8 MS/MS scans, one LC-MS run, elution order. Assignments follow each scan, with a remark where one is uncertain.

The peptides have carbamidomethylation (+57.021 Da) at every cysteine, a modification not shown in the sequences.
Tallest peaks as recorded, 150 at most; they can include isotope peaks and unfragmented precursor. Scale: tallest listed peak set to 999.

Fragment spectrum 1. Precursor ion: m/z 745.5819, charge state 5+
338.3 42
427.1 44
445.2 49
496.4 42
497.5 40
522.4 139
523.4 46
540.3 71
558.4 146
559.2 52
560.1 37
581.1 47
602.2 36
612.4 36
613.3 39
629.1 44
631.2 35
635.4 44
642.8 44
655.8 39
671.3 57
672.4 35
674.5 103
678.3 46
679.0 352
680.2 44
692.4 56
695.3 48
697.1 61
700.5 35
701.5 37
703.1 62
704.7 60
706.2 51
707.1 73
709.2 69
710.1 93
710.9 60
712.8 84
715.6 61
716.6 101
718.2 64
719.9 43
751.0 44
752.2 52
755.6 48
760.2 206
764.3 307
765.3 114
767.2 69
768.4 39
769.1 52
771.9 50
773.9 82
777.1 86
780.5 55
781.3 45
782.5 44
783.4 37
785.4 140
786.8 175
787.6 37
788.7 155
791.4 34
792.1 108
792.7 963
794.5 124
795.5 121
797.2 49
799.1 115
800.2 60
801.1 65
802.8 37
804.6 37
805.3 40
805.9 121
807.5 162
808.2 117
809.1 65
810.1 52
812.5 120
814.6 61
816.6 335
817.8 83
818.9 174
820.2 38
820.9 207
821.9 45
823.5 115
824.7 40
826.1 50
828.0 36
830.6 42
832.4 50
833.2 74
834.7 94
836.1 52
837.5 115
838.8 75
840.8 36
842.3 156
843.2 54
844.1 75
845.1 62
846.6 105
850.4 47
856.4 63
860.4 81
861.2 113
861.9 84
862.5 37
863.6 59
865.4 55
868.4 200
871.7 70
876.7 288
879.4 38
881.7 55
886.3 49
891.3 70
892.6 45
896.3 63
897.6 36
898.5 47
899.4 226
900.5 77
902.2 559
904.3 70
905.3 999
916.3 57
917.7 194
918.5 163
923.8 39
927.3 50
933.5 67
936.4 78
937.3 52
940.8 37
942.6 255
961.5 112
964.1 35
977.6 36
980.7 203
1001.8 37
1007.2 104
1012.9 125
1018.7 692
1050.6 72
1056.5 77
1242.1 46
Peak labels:
mz,ion
1018.7,b29+++
902.2,y17++
899.4,y8+
917.7,b17++
786.8,b15++
558.4,y5+
785.4,y7+
794.5,y15++ or b23+++
823.5,b8-H2O+ or b24+++
961.5,b18++ or y27+++
900.5,y8+ M+1
559.2,y5+ M+1
445.2,y4+
Peptide: DNIVASKLYRPGSVAYVSKSGGMSNELNNIISHTT isolated at M+1
Confidence: 0.80
Not ruled out: DN(+0.98)IVASKLYRPGSVAYVSKSGGMSNELNNIISHTT (0.10)
The 1 Da shift has two readings: isotope or deamidation.
Taxon: Schizosaccharomyces pombe | Measured neutral mass: 3722.873 Da (M+1 peak)

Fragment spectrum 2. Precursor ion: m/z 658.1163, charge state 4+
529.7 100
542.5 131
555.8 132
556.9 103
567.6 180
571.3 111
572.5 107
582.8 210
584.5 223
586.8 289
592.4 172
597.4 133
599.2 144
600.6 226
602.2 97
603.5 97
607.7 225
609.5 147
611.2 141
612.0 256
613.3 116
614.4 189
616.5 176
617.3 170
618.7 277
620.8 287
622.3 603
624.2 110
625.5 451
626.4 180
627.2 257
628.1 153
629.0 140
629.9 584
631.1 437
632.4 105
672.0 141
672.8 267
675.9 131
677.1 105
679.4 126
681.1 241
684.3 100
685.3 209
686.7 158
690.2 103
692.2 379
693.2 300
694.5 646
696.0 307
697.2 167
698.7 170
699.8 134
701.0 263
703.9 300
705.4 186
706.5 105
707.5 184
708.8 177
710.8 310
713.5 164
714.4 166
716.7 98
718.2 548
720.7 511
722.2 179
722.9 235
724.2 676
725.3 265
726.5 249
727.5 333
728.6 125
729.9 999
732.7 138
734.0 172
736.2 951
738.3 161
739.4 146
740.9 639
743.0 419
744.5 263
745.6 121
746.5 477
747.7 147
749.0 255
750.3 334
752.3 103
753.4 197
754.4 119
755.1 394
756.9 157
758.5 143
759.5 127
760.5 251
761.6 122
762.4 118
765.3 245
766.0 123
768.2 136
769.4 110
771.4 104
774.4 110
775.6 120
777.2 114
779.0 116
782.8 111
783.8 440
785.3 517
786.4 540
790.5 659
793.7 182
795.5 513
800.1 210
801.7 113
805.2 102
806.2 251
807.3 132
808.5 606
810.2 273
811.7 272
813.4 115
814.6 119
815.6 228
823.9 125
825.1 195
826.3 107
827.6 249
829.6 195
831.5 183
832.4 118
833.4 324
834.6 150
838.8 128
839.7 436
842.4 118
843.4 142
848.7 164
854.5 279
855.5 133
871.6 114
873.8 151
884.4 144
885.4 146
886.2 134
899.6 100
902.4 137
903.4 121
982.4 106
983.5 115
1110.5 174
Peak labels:
mz,ion
622.3,y11++
743.0,b12++
833.4,b21+++
696.0,y12++
854.5,b7+
744.5,y6+
831.5,y7+
616.5,y5+
1110.5,b9+
902.4,y8+
855.5,b7+ M+1
745.6,y6+ M+1
832.4,y7+ M+1
982.4,b8+
Peptide: DVIRQLEQQKFVEIASQRAKEL isolated at M+1
Confidence: 0.99
Cleavages seen: 11 of 21 | Taxon: Schizosaccharomyces pombe | Measured neutral mass: 2628.436 Da (M+1 peak)

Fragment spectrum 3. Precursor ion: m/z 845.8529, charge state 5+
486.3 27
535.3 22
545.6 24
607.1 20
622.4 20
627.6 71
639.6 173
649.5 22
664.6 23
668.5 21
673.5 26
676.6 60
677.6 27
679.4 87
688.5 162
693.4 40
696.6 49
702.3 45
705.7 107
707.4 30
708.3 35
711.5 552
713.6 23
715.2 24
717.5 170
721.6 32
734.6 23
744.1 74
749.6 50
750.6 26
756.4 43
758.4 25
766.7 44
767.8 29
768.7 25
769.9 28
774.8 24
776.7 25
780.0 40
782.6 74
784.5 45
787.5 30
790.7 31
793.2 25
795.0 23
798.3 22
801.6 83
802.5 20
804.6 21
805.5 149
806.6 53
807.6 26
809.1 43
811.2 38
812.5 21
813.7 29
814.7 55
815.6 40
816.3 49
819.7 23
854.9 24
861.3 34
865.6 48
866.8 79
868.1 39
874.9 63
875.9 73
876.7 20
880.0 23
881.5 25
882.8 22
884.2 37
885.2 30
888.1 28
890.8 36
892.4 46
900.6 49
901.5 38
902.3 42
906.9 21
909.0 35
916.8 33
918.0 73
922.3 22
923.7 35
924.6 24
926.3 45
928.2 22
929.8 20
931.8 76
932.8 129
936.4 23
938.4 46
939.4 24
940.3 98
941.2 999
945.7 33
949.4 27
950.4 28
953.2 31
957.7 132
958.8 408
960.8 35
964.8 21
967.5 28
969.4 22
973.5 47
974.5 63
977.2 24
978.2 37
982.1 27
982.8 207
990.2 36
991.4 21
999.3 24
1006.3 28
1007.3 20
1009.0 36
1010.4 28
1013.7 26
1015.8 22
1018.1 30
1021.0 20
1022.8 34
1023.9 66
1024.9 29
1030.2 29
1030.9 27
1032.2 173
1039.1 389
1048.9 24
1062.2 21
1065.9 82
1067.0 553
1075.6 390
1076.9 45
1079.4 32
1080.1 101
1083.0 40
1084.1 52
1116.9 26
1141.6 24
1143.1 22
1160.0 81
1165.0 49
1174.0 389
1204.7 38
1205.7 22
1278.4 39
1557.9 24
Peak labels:
mz,ion
717.5,b20+++
805.5,b7+
1065.9,b20-H2O++
806.6,b7+ M+1
668.5,b6+
Peptide: DAIVLRHPSIESARIAANFSPVPIINGGNGSKEHPTQAFL isolated at M+1
Confidence: 0.35
Not ruled out: DAIVLRHPSIESARIAANFSPVPIIN(+0.98)GGNGSKEHPTQAFL (0.35); DAIVLRHPSIESARIAANFSPVPIINGGN(+0.98)GSKEHPTQAFL (0.15)
The 1 Da shift has two readings: isotope or deamidation.
Taxon: Schizosaccharomyces pombe | Measured neutral mass: 4224.228 Da (M+1 peak)

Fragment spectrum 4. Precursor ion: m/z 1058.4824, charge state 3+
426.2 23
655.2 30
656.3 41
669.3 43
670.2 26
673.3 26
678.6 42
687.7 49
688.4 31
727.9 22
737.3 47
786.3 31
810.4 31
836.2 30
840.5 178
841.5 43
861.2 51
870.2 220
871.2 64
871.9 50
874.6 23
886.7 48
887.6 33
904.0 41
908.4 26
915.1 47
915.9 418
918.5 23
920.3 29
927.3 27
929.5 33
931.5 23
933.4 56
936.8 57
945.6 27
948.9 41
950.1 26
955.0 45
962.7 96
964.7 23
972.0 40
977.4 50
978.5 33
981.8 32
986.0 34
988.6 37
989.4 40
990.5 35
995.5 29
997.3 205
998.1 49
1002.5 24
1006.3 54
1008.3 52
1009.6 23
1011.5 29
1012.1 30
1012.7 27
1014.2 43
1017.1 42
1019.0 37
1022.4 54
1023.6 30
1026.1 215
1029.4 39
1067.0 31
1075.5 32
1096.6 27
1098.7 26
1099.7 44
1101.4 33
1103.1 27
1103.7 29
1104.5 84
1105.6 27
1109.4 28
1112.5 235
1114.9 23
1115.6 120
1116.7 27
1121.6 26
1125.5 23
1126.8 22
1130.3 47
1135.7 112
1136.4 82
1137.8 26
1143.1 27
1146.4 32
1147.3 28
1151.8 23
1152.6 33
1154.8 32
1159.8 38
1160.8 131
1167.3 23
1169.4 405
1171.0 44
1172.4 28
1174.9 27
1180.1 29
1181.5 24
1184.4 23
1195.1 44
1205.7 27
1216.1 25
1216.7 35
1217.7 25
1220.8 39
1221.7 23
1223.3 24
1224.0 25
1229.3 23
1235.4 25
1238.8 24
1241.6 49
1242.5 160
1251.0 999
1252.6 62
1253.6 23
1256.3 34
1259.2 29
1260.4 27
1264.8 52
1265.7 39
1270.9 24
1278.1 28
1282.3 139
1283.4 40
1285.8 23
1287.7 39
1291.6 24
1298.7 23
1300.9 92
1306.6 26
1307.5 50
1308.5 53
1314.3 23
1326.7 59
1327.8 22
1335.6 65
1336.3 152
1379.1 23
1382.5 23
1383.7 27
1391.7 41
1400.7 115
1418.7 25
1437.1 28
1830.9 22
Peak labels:
mz,ion
1251.0,y21++
915.9,y16++
1169.4,y20++
1112.5,y19++
997.3,y17++
840.5,y8+
1242.5,y21-H2O++ or y21-NH3++
1336.3,y23++
1160.8,y20-H2O++
1400.7,y24++
977.4,y9+
841.5,y8+ M+1
978.5,y9+ M+1
673.3,b7+
426.2,y4+
1830.9,y16+
Peptide: DGSNEGIYNTEYPFFSVQ(+0.98)FHPESTPGPR
Confidence: 0.60
Not ruled out: DGSNEGIYNTEYPFFSVQFHPESTPGPR isolated at M+1 (0.25)
The 1 Da shift has two readings: isotope or deamidation.
Taxon: Schizosaccharomyces pombe | Measured neutral mass: 3172.425 Da

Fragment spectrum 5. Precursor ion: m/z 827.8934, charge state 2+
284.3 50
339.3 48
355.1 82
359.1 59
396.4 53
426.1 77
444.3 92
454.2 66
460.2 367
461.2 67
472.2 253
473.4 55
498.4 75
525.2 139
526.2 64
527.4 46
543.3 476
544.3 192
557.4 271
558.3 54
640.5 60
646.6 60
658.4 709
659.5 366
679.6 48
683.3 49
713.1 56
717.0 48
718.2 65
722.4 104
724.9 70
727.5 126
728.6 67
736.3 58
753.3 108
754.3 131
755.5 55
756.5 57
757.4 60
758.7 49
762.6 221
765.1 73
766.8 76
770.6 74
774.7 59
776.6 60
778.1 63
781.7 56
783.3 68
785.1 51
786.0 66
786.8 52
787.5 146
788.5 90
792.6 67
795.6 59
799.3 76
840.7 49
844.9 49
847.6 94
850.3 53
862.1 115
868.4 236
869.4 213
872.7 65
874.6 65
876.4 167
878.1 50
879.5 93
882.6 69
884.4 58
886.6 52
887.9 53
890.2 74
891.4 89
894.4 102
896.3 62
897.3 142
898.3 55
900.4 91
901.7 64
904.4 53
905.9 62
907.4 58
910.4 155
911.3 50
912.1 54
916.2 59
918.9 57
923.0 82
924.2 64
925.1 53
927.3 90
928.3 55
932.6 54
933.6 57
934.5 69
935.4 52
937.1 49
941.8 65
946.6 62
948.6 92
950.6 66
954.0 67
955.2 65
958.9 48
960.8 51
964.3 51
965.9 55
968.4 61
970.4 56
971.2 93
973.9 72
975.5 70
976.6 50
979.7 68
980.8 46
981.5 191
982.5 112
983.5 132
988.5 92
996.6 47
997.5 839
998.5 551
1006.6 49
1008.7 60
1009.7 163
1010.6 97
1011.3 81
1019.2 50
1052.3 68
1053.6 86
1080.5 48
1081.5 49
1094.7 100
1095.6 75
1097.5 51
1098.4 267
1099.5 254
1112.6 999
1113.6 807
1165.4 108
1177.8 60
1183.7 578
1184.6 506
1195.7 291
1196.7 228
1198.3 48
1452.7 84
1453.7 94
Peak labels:
mz,ion
1112.6,y10+
997.5,b10+
1113.6,y10+ M+1
658.4,y6+
1183.7,y11+
998.5,b10+ M+1
1184.6,y11+ M+1
543.3,b6+
460.2,y4+
659.5,y6+ M+1
1195.7,b12+
557.4,y5+
1098.4,b11+
472.2,b5+
868.4,b9+
1196.7,b12+ M+1
544.3,b6+ M+1
787.5,y7+
525.2,b6-H2O+
1453.7,b14+ M+1
444.3,a5+
900.4,y8+
788.5,y7+ M+1
1452.7,b14+
461.2,y4+ M+1
454.2,b5-H2O+
526.2,b6-H2O+ M+1
359.1,b4+
473.4,b5+ M+1
558.3,y5+ M+1
1081.5,b11-NH3+
1080.5,b11-H2O+
Peptide: DEGGIAPDLQ(+0.98)TPQEAL
Confidence: 0.99
Cleavages seen: 9 of 15 | Taxon: Schizosaccharomyces pombe | Measured neutral mass: 1653.772 Da

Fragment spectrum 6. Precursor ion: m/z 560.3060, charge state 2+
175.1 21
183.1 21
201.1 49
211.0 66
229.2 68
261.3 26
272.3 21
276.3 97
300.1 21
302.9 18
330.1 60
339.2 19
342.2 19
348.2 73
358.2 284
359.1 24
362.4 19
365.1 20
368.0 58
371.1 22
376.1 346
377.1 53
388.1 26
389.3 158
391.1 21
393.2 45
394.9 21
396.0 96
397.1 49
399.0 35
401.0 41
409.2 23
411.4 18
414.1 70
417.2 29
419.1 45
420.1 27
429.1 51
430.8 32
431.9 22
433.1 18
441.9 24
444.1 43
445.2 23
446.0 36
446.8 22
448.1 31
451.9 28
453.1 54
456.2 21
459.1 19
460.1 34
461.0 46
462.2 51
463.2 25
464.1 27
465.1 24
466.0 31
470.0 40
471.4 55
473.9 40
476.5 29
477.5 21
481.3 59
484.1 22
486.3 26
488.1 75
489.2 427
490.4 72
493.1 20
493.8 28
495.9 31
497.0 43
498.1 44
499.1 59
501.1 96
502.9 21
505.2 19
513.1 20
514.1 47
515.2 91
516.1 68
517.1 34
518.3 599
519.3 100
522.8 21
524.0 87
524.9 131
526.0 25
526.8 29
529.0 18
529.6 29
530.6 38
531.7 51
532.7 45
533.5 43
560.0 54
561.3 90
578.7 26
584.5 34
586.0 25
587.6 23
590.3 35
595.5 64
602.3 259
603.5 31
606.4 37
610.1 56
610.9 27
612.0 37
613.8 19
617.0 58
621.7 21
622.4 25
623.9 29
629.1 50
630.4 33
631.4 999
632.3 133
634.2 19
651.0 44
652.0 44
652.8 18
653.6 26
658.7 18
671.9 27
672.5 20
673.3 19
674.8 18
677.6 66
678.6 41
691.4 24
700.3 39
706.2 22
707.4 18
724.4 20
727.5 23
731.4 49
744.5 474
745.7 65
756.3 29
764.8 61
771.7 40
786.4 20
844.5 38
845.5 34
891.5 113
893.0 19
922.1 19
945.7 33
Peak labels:
mz,ion
631.4,y5+
518.3,y4+
744.5,y6+
489.2,b4+
376.1,b3+
358.2,b3-H2O+
602.3,b5+
389.3,y3+
632.3,y5+ M+1
891.5,y7+
519.3,y4+ M+1
276.3,y2+
348.2,a3+
490.4,b4+ M+1
211.0,b2-H2O+
745.7,y6+ M+1
377.1,b3+ M+1
201.1,a2+
731.4,b6+
844.5,b7+
603.5,b5+ M+1
359.1,b3-H2O+ M+1
175.1,y1+
Peptide: (+26.02)-DSFLIEITR
Confidence: 0.85
Cleavages seen: 7 of 8 | Taxon: Schizosaccharomyces pombe | Measured neutral mass: 1118.597 Da

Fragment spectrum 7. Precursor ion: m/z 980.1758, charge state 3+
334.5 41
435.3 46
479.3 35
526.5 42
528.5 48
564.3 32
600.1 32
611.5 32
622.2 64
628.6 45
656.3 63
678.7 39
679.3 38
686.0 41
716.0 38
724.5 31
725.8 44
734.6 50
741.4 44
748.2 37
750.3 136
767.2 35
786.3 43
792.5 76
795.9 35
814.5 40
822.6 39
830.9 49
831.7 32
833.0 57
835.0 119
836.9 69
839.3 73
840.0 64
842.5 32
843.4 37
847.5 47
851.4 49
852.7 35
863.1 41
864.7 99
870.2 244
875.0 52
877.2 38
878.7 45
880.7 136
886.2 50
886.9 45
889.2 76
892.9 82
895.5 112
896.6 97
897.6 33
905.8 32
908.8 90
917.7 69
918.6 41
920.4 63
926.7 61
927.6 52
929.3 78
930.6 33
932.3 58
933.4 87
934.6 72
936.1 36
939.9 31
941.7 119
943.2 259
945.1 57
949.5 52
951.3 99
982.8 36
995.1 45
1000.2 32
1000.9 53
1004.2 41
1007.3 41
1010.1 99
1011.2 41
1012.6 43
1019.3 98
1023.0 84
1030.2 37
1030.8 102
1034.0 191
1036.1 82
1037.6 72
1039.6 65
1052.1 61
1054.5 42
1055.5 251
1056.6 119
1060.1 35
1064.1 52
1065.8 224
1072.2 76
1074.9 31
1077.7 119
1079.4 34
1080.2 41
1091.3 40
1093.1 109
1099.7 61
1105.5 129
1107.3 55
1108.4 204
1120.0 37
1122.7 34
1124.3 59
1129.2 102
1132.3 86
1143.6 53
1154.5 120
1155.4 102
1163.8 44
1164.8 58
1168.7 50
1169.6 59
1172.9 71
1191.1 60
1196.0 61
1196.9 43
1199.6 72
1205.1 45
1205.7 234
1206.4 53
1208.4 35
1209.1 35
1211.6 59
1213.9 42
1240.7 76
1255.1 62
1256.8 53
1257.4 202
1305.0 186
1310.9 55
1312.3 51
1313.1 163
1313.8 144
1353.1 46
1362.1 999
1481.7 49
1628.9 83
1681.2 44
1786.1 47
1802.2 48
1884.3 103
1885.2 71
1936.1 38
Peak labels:
mz,ion
1362.1,b26++
1055.5,y9+
1108.4,y21++
1313.1,y25++
880.7,b9+
1154.5,y10+
1056.6,y9+ M+1
895.5,y8+
1155.4,y10+ M+1
951.3,b10+
864.7,y16++
933.4,b10-H2O+ or b19-H2O++
1628.9,b16+
892.9,b18++
1211.6,b12+
1164.8,y22++
1481.7,b15+
724.5,b7+
Peptide: DVVPLSLGVAMEGNVFGVVCPRNTPIPT
Confidence: 0.99
Cleavages seen: 12 of 27 | Taxon: Schizosaccharomyces pombe | Measured neutral mass: 2937.506 Da

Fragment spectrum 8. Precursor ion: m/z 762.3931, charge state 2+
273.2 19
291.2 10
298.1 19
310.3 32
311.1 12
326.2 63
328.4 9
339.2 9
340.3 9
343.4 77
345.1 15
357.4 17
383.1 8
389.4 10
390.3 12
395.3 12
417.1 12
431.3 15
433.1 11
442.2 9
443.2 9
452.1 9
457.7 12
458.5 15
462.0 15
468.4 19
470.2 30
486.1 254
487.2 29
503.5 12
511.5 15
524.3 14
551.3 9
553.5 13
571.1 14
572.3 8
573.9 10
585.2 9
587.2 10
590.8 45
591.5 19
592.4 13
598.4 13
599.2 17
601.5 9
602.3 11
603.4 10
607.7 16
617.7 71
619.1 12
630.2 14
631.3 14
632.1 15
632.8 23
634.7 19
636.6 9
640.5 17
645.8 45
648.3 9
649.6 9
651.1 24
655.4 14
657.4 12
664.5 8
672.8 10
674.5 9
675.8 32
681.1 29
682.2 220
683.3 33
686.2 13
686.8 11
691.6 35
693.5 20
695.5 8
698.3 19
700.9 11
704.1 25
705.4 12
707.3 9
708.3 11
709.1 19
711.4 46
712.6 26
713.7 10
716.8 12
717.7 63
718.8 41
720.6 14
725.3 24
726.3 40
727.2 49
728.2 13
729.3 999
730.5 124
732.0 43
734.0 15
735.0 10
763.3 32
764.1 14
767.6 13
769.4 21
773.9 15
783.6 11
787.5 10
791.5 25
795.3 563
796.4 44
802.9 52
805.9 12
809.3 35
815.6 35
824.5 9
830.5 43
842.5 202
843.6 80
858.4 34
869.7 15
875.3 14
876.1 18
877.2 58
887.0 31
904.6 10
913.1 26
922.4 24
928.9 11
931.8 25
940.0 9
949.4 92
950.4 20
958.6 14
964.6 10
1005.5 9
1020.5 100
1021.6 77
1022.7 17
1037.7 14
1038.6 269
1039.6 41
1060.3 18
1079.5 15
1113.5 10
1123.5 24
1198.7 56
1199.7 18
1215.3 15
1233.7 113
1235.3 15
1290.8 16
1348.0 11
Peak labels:
mz,ion
729.3,y8+
795.3,b7+
1038.6,y11+
486.1,b4+
682.2,b6+
842.5,y9+
730.5,y8+ M+1
1233.7,b11+
1020.5,y11-H2O+
843.6,y9+ M+1
326.2,b3+
1198.7,y12+
711.4,y8-H2O+
796.4,b7+ M+1
1039.6,y11+ M+1
683.3,b6+ M+1
487.2,b4+ M+1
1199.7,y12+ M+1
Peptide: (+26.02)-DALCPVLPELVGGSA
Confidence: 0.90
Cleavages seen: 5 of 14 | Taxon: Schizosaccharomyces pombe | Measured neutral mass: 1522.772 Da

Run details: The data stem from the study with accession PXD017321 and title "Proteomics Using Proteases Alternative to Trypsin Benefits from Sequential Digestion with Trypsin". Sample: Schizosaccharomyces pombe OY26. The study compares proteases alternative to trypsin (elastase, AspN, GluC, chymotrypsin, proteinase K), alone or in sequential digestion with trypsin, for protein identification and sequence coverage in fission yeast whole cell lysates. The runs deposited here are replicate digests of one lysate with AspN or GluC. Conditions of this sample: strain: oy26; material: whole cell lysate; extract: in-gel digest with AspN. The proteins underwent Asp-N digestion. Acquisition: CID on LTQ Orbitrap Elite. Fragments were measured at unit resolution, so match them within 0.5 m/z.